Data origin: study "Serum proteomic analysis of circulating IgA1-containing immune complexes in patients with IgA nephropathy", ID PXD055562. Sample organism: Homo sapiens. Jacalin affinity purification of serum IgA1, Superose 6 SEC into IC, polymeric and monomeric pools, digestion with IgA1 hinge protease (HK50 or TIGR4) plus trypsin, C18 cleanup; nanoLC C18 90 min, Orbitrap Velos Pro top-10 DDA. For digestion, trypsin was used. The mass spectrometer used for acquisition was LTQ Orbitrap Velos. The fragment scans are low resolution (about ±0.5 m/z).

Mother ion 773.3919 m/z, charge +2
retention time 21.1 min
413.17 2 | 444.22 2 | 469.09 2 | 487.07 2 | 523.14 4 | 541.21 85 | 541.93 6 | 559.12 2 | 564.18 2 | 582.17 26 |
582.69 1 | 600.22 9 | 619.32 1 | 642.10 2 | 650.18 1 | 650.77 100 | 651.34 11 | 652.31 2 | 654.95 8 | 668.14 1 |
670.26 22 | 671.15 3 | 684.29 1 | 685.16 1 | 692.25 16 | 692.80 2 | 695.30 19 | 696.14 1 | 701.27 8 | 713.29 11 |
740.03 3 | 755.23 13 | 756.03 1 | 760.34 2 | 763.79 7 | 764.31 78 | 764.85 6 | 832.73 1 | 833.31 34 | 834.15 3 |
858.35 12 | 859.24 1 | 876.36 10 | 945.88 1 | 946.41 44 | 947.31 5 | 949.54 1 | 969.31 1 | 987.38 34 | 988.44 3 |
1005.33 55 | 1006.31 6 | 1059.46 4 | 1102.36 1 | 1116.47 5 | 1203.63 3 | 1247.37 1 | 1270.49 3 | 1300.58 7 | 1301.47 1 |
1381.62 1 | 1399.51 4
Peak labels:
  469.09 b6-H2O
  523.14 y5-H2O
  541.21 y5
  582.17 b7-H2O
  600.22 b7
  650.77 y12^2
  670.26 y6
  671.15 y6+i
  692.25 y13-H2O^2
  695.30 b8-H2O
  696.14 b8-H2O+i
  701.27 y13^2
  713.29 b8
  764.31 precursor-H2O^2
  833.31 y7
  834.15 y7+i
  858.35 b9-H2O
  859.24 b9-H2O+i
  876.36 b9
  946.41 y8
  947.31 y8+i
  987.38 b10-H2O
  988.44 b10-H2O+i
  1005.33 b10
  1006.31 b10+i
  1059.46 y9
  1116.47 y10
  1203.63 y11
  1270.49 b13
  1300.58 y12
  1301.47 y12+i
  1399.51 b14
Proposed sequence: SGTPSGILYEPPAEK
Posterior probability: 0.99
Formula: C69H108N16O24 | Calculated mass: 1544.7722 Da | Error: -1.9 ppm | Bond coverage: 11 of 14 | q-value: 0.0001 | From protein: CD5 antigen-like (CD5L, O43866) | Protein positions: 71-85 | Organism: Homo sapiens | Precursor neutral mass: 1544.769 Da